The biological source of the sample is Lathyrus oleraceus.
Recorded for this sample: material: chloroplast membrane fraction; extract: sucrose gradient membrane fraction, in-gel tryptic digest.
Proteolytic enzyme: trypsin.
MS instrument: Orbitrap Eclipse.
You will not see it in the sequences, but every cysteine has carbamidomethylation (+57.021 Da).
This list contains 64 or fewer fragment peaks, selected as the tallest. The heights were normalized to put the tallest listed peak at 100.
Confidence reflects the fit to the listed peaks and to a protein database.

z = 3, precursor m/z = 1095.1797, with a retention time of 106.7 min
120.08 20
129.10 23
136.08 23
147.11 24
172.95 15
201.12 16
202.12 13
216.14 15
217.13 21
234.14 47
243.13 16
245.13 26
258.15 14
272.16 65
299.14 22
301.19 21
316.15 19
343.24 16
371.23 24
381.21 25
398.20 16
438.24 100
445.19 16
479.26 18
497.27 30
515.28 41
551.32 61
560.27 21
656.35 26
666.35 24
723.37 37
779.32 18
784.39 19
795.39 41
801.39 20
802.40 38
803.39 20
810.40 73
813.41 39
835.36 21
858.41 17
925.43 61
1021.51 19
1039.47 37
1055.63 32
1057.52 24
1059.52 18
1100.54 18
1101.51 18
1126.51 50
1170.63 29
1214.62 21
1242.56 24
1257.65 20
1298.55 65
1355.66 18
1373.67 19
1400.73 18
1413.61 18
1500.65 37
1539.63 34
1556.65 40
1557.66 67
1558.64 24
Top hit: TGLVGSPSNPFLSDLEIGSNGDSNDSGDLGFSK
Certainty: 0.99
Modified residues: none; Chemical formula: C139H215N37O55; Explained intensity: 73%; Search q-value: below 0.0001; Species: Pisum sativum; Observed mass: 3282.517 Da; Order not fixed by the main ion series: T1-L3, G5-S6, P7-N9, P10-F11, D14-E16, G18-N20, G21-D22
Fragment ions:
immonium F: 120.08
y_1-H2O: 129.10
y_1: 147.11
LS internal: 201.12
y_2-H2O: 216.14
PF-CO internal: 217.13
y_2: 234.14
LE internal: 243.13
PF internal: 245.13
IGS internal: 258.15
b_3: 272.16
PSN internal: 299.14
LSD internal: 316.15
a_4: 343.24
b_4: 371.23
y_3: 381.21
y_4: 438.24
SDLE internal: 445.19
b_6-H2O: 497.27
b_6: 515.28
y_5: 551.32
PFLSD internal: 560.27
PSNPFL internal: 656.35
y_6: 666.35
y_7: 723.37
b_9-H2O: 795.39
y_8: 810.40
b_9: 813.41
y_17²⁺: 835.36
y_9: 925.43
y_10: 1039.47
b_11: 1057.52
y_11: 1126.51
b_12: 1170.63
b_13: 1257.65
y_13: 1298.55
b_14-NH3: 1355.66
y_16-NH3: 1539.63
y_16: 1556.65
y_16 iso1: 1557.66